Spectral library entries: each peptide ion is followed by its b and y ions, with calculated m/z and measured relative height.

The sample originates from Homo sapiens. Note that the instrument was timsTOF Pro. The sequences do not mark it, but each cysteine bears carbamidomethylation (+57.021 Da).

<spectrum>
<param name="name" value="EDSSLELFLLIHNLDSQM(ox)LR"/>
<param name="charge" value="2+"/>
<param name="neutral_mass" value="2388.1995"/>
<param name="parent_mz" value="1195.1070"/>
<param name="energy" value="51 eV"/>
<masses>532.225 650.329 661.268 765.356 774.352 921.420 992.483 1034.504 1129.542 1242.626 1355.710 1511.774 1624.858</masses>
<heights>15.3 100.0 30.6 63.9 63.9 40.3 34.7 44.4 86.1 58.3 15.3 70.8 52.8</heights>
<assignment>"b5" "y5" "b6" "y6" "b7" "b8" "y8" "b9" "y9" "y10" "y11" "b13" "b14"</assignment>
</spectrum>

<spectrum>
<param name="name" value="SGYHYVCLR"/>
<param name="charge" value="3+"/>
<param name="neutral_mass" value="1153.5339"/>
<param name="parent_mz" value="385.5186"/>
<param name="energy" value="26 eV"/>
<masses>288.203 308.124 424.216 448.234 547.302 710.365 847.424</masses>
<heights>31.6 36.8 19.7 36.8 59.2 100.0 36.4</heights>
<assignment>"y2" "b3" "y6(2+)" "y3" "y4" "y5" "y6"</assignment>
</spectrum>

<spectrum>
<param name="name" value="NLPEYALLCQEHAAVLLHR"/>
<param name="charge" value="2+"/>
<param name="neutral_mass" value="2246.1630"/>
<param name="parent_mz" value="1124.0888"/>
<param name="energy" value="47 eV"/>
<masses>425.262 538.346 637.414 688.330 708.452 801.414 914.498 1333.679 1446.763</masses>
<heights>94.8 89.6 20.7 82.8 50.0 20.7 39.6 41.4 100.0</heights>
<assignment>"y3" "y4" "y5" "b6" "y6" "b7" "b8" "y11" "y12"</assignment>
</spectrum>

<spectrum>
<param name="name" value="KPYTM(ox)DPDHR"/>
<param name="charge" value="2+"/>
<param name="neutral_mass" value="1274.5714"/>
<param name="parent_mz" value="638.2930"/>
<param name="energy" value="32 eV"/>
<masses>226.155 312.178 490.266 524.258 637.301 639.284 752.328 786.320 887.368 964.408 1050.431 1147.484</masses>
<heights>61.1 87.5 55.6 77.8 52.8 59.7 100.0 37.5 15.3 100.0 61.1 27.8</heights>
<assignment>"b2" "y2" "b4" "y4" "b5" "y5" "b6" "y6" "y7" "b8" "y8" "y9"</assignment>
</spectrum>

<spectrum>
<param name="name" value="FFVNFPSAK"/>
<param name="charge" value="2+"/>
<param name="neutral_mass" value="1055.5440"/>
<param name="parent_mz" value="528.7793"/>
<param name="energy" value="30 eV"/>
<masses>218.150 295.144 305.182 402.235 508.255 549.303 663.346 752.377 762.414 909.483</masses>
<heights>55.0 42.5 19.2 80.8 90.8 60.0 84.2 30.0 100.0 27.5</heights>
<assignment>"y2" "b2" "y3" "y4" "b4" "y5" "y6" "b6" "y7" "y8"</assignment>
</spectrum>

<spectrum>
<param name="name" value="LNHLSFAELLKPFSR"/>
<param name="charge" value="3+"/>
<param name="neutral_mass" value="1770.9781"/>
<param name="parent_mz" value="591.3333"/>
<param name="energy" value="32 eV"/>
<masses>228.134 253.640 317.687 365.193 374.229 392.211 409.219 430.771 456.732 478.277 506.272 530.811 565.309 604.345 634.367 647.861 704.403 712.378 747.451 772.933 783.415 799.440 860.535 912.457 989.578 1025.542 1060.615 1138.625 1207.683 1294.715</masses>
<heights>10.3 12.0 17.9 23.9 14.1 2.3 10.7 17.3 15.0 13.2 100.0 18.6 6.2 21.2 28.4 22.4 12.4 10.9 28.4 15.8 9.4 2.1 16.5 12.2 2.1 12.8 12.2 2.3 8.8 6.0</heights>
<assignment>"b2" "y4(2+)" "y5(2+)" "b3" "y6(2+)" "b7(2+)" "y3" "y7(2+)" "b8(2+)" "b4" "y4" "y9(2+)" "b5" "y10(2+)" "y5" "y11(2+)" "y12(2+)" "b6" "y6" "y13(2+)" "b7" "b14(2+)" "y7" "b8" "y8" "b9" "y9" "b10" "y10" "y11"</assignment>
</spectrum>

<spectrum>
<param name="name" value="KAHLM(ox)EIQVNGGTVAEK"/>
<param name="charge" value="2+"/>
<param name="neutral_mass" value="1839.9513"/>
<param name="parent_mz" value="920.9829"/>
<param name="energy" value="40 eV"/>
<masses>276.155 337.198 347.193 446.261 450.282 547.309 604.330 661.352 726.360 775.394 839.444 874.463 1066.571 1115.605 1180.614 1294.657 1391.683 1494.773 1565.810</masses>
<heights>100.0 58.9 75.8 58.9 31.6 38.9 38.9 30.5 28.4 22.1 31.6 28.4 12.6 38.9 23.2 43.2 12.6 12.6 25.3</heights>
<assignment>"y2" "b3" "y3" "y4" "b4" "y5" "y6" "y7" "b6" "y8" "b7" "y9" "b9" "y11" "b10" "b12" "y13" "b14" "b15"</assignment>
</spectrum>

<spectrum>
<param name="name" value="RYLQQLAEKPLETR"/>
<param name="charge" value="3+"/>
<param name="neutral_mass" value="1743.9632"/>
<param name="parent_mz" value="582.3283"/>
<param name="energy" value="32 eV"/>
<masses>217.132 276.167 281.161 308.177 320.172 345.190 372.224 401.732 405.209 433.256 437.251 518.293 528.806 561.314 565.819 614.346 615.346 670.888 689.373 713.407 735.409 743.441 794.938 802.457 872.484 873.494 943.521 1002.537 1056.605 1130.632</masses>
<heights>8.8 15.2 8.2 13.0 6.9 11.5 12.6 9.5 5.3 29.4 8.5 16.3 10.0 41.6 7.4 1.5 100.0 5.1 38.3 1.1 9.9 8.0 7.8 8.2 9.4 21.8 13.5 10.5 7.0 4.0</heights>
<assignment>"b3(2+)" "y2" "b4(2+)" "y5(2+)" "b2" "b5(2+)" "y6(2+)" "b6(2+)" "y3" "b3" "b7(2+)" "y4" "y9(2+)" "b4" "b9(2+)" "b10(2+)" "y5" "b11(2+)" "b5" "y12(2+)" "b12(2+)" "y6" "y13(2+)" "b6" "y7" "b7" "y8" "b8" "y9" "b9"</assignment>
</spectrum>

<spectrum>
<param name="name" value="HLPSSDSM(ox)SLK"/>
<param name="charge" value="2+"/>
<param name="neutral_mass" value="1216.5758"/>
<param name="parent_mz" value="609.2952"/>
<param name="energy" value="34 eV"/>
<masses>251.150 260.197 347.229 435.235 494.264 581.296 637.294 696.323 724.326 783.355 870.387 958.393 967.440 1080.524</masses>
<heights>80.9 51.3 40.0 33.9 40.0 63.5 70.5 8.7 80.0 46.1 29.6 10.4 100.0 29.6</heights>
<assignment>"b2" "y2" "y3" "b4" "y4" "y5" "b6" "y6" "b7" "y7" "y8" "b9" "y9" "y10"</assignment>
</spectrum>

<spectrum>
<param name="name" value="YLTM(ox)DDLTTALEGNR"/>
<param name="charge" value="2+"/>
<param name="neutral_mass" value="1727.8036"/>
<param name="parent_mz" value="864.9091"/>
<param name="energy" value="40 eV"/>
<masses>277.155 289.162 346.183 378.202 475.226 525.238 588.310 640.265 659.347 755.292 760.395 861.442 868.376 969.423 974.527 1089.553 1141.508 1204.580 1351.616 1383.635 1452.663</masses>
<heights>64.3 39.8 72.5 49.0 44.4 46.9 73.5 30.1 78.6 66.3 100.0 71.4 25.5 22.4 27.1 55.6 29.1 26.5 27.1 5.1 5.1</heights>
<assignment>"b2" "y2" "y3" "b3" "y4" "b4" "y5" "b5" "y6" "b6" "y7" "y8" "b7" "b8" "y9" "y10" "b10" "y11" "y12" "b12" "y13"</assignment>
</spectrum>

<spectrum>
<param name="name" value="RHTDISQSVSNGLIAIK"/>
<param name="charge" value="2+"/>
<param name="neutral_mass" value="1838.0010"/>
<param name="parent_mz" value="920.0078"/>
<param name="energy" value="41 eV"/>
<masses>331.234 510.242 614.424 623.326 838.417 1001.599 1024.517 1111.549 1395.698 1508.782</masses>
<heights>94.6 100.0 65.6 64.5 57.0 46.2 28.0 41.9 11.8 34.4</heights>
<assignment>"y3" "b4" "y6" "b5" "b7" "y10" "b9" "b10" "b13" "b14"</assignment>
</spectrum>

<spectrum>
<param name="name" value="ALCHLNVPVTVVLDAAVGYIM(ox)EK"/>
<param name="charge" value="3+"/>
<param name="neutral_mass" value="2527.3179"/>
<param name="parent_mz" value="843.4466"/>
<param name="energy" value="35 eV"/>
<masses>423.191 428.218 453.237 482.218 502.771 536.275 553.295 595.302 602.829 652.363 662.844 699.338 708.905 709.345 756.360 766.419 801.937 808.413 837.456 855.428 860.963 926.465 997.502 1004.535 1024.061 1105.582 1112.529 1204.651 1225.613 1303.719 1324.682</masses>
<heights>38.9 55.6 50.0 39.7 58.0 32.5 96.0 27.0 100.0 42.1 57.1 70.7 50.0 80.2 82.5 48.4 46.0 43.7 55.6 45.2 65.1 56.3 50.8 21.4 44.4 37.3 27.8 42.8 39.7 39.7 10.3</heights>
<assignment>"y3" "y7(2+)" "b8(2+)" "b4" "b9(2+)" "y4" "b10(2+)" "b5" "b11(2+)" "b12(2+)" "y12(2+)" "y5" "b13(2+)" "b6" "y6" "b14(2+)" "b15(2+)" "b7" "b16(2+)" "y7" "y16(2+)" "y8" "y9" "b9" "y19(2+)" "b10" "y10" "b11" "y11" "b12" "y12"</assignment>
</spectrum>